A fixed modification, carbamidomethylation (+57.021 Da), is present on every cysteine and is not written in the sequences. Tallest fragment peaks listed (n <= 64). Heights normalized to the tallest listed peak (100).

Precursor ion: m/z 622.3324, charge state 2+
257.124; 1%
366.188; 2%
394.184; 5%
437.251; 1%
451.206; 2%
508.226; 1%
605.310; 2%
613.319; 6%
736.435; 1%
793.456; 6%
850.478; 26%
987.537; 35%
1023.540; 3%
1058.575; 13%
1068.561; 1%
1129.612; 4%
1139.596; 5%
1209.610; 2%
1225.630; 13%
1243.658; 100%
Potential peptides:
1) NAAHGGISVVYR (confidence 65%)
2) NAAHGGLSVVYR (confidence 30%)
Mass alone cannot separate the I and L versions.
Precursor neutral mass: 1242.650 Da
Fragment annotation (best match): 257.124: b3; 366.188: a4; 394.184: b4; 437.251: y3; 451.206: b5; 508.226: b6; 736.435: y6; 793.456: y7; 850.478: y8; 987.537: y9; 1058.575: y10; 1129.612: y11; 1243.658: prec

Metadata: Sample species: Caulobacter vibrioides NA1000. Proteolytic enzyme: trypsin. Instrument: timsTOF Pro.